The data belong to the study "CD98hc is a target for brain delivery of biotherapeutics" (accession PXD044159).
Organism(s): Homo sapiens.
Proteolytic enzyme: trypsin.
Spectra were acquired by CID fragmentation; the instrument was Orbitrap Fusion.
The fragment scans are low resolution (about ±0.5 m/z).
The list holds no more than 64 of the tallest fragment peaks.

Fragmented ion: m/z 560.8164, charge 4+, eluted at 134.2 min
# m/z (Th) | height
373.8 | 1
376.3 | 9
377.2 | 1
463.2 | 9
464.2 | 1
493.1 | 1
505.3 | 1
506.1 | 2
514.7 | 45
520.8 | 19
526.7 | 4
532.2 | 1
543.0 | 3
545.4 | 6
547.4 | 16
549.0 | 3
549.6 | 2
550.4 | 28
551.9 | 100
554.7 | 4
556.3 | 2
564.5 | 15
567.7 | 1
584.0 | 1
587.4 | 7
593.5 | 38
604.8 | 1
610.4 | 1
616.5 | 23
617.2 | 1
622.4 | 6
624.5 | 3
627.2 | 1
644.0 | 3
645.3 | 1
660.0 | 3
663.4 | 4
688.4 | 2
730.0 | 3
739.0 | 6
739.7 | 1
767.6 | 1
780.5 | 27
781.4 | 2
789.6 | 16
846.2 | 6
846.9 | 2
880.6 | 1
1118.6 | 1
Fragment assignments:
mz,ion
376.3,y_1
463.2,y_2
550.4,y_3
663.4,y_4
624.5,b_8++
660.0,b_9++
688.4,b_10++
739.0,b_11++
789.6,b_12++
730.0,b_11-H2O++
780.5,b_12-H2O++
556.3,precursor-H2O++++
464.2,y_2 isotope
Top candidate: [TMT6plex]-FRQDLMNIAGTTLSSK[TMT6plex] 99%
Formula: C92[13C]8H168N24[15N]2O29S | Theoretical neutral mass: 2239.2400 Da | Bond coverage: 8 of 15 | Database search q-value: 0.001 | Taxon: Homo sapiens | Precursor neutral mass: 2239.236 Da